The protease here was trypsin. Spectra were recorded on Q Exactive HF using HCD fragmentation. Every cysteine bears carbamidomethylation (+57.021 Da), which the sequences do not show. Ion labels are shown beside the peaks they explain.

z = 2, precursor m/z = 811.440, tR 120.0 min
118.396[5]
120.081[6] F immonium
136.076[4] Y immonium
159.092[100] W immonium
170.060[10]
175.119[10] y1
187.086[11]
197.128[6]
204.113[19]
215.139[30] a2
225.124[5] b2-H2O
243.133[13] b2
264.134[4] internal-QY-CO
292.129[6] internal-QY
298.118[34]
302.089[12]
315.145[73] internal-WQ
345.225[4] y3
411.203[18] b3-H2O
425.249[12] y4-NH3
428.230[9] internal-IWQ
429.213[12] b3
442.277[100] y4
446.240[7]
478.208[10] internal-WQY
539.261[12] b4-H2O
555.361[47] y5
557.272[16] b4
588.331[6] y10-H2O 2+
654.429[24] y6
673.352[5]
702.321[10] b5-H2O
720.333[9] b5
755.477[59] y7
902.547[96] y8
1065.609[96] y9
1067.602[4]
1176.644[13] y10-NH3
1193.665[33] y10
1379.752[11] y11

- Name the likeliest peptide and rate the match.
  EIWQYFTVLPGIR [very strong]

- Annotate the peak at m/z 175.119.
  The ion at m/z 175.119 is y1, corresponding to the last residue (R), charge 1+.

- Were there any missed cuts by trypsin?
  Zero missed sites.